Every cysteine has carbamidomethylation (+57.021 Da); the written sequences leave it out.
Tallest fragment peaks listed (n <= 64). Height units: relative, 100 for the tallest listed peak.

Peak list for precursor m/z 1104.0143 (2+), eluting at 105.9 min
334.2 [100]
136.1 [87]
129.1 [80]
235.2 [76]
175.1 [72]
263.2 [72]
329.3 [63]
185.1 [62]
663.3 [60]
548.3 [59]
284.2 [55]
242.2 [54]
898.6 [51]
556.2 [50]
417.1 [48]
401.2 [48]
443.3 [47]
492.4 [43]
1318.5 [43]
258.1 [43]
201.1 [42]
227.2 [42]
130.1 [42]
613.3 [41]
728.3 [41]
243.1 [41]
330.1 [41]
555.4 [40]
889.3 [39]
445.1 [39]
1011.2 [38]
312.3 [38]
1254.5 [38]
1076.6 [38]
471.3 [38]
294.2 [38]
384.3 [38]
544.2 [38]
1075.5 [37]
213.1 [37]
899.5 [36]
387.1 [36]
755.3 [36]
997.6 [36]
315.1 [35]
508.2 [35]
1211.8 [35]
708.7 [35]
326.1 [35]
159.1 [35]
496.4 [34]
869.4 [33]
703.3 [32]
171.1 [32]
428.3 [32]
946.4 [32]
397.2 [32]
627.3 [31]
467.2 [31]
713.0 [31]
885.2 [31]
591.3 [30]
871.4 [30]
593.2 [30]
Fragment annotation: 129.1 -> y1-H2O; 235.2 -> a2; 263.2 -> b2; 294.2 -> y2; 334.2 -> b3; 548.3 -> b5; 556.2 -> y4; 663.3 -> b6; 728.3 -> y6; 946.4 -> y8 or b9; 1318.5 -> y12
Ranking:
1) YVALTDILGAEDAFGDM[+15.9949]DFK, fairly confident
Modifications: oxidation on M17
Calculated mass: 2206.0140 Da
Mass error: +0.0 ppm
Species: Mycolicibacterium smegmatis
Precursor neutral mass: 2206.014 Da

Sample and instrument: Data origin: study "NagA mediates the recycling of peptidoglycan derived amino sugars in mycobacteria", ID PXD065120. The sample was prepared from Mycolicibacterium smegmatis. Proteins were subjected to digestion with trypsin. For these measurements the instrument was Orbitrap Fusion. The fragment scans are low resolution (about ±0.5 m/z).